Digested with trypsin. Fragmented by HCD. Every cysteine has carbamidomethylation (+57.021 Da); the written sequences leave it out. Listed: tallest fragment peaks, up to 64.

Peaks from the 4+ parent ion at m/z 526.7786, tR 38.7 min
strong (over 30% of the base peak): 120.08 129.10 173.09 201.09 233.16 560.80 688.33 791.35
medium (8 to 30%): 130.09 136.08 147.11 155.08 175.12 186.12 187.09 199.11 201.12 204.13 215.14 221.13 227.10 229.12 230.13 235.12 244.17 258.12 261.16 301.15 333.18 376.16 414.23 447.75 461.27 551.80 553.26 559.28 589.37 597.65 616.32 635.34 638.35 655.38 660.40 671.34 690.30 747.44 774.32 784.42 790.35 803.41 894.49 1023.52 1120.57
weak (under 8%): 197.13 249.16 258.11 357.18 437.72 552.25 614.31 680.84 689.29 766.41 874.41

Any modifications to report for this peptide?
No, none.

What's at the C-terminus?
K, lysine.

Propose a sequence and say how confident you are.
AELGKDLQEPEFSAKKEGK, probability 99%

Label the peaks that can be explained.
y1-18 = 129.10, a2 = 173.09, immonium F = 120.08, b2 = 201.09, y10^2 = 560.80, y7 = 747.44, y2-18 = 186.12, y1 = 147.11, y8^2 = 447.75, y2 = 204.13, y11-18^2 = 616.32, internal LGKD = 414.23, y4 = 461.27, y14^2 = 803.41, y6 = 660.40, y3 = 333.18, y16^3 = 597.65, y10-18^2 = 551.80, y5 = 589.37, y17^3 = 635.34, internal GKD = 301.15, y1-17 = 130.09, y5^3 = 197.13, internal DLQ = 357.18, b6 = 614.31, y12-17^2 = 680.84

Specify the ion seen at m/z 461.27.
Assignment for m/z 461.27: y4, i.e. the last 4 residues (KEGK), charge 1+.

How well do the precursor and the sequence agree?
Computed m/z 526.7785, giving +0.2 ppm error.